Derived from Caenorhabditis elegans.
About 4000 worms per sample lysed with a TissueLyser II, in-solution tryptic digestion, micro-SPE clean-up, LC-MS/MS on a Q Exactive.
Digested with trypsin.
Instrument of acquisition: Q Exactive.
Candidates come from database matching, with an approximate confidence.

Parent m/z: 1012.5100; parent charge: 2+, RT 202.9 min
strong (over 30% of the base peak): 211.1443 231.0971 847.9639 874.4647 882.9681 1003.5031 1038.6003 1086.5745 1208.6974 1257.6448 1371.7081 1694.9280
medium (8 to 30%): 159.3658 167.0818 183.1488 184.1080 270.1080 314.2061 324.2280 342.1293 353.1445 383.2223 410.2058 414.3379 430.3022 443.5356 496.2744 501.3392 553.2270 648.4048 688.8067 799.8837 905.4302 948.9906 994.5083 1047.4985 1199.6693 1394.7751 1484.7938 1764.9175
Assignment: QMPDGTWGLYQVFAGLIK
Reliability: probable
Elemental formula: C95H142N22O25S | Precursor error: -9.0 ppm | Explained intensity: 32% | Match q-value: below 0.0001 | Source protein: Uncharacterized protein ZK1320.2 (ZK1320.2, Q09364) | Observed mass: 2023.005 Da
Interpreted peaks: [(430.3022, "y4"), (501.3392, "y5"), (648.4048, "y6"), (1038.6003, "y9"), (1208.6974, "y11"), (1394.7751, "y12"), (1764.9175, "y16"), (882.9681, "y16++"), (874.4647, "y16-NH3++"), (1003.5031, "prec-H2O++"), (270.1080, "internal PDG")]